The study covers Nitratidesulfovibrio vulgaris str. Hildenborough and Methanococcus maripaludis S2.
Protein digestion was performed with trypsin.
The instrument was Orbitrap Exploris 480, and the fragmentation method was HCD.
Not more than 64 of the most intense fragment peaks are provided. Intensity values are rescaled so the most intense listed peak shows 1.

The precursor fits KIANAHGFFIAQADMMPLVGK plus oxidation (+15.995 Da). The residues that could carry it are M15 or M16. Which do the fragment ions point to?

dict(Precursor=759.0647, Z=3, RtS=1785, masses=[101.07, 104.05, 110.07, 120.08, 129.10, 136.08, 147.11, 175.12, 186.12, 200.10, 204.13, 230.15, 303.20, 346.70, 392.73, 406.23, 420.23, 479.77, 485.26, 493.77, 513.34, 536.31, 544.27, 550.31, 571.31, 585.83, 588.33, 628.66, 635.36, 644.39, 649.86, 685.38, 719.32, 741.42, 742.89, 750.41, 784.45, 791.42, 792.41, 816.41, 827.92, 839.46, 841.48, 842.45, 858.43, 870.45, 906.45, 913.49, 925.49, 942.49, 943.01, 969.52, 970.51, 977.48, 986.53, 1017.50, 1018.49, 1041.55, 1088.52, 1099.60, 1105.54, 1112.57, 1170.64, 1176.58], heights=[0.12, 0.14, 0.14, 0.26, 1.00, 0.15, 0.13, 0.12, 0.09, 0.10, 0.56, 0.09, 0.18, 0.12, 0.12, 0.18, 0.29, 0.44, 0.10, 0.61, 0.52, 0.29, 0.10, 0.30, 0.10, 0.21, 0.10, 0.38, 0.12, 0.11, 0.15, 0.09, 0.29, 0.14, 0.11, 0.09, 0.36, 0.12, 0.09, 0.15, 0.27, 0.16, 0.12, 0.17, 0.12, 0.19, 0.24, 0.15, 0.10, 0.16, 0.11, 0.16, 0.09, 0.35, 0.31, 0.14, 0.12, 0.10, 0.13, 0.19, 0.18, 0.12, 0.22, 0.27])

The residue carrying it is M15: KIANAHGFFIAQADM[Oxidation]MPLVGK. The ions y6 at 644.39 and b15++ at 816.41 fit M15 and not M16.

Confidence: almost certain
Peak annotations: 101.07 -> immonium Q, 104.05 -> immonium M, 110.07 -> immonium H, 120.08 -> immonium F, 129.10 -> y1-H2O, 147.11 -> y1, 186.12 -> y2-H2O, 200.10 -> int AQ, 204.13 -> y2, 303.20 -> y3, 346.70 -> b7++, 420.23 -> b8++, 485.26 -> b9-NH3++, 493.77 -> b9++, 513.34 -> y5, 544.27 -> y10-H2O++, 550.31 -> b10++, 585.83 -> b11++, 635.36 -> b6, 644.39 -> y6, 649.86 -> b12++, 685.38 -> b13++, 742.89 -> b14++, 791.42 -> y7, 792.41 -> y14++, 816.41 -> b15++, 839.46 -> b8, 842.45 -> y8-CH4SO, 906.45 -> y8, 913.49 -> y9-CH4SO, 977.48 -> y9, 986.53 -> b9, 1017.50 -> y19++, 1041.55 -> y10-CH4SO, 1088.52 -> y10-NH3, 1099.60 -> b10, 1105.54 -> y10, 1170.64 -> b11, 1176.58 -> y11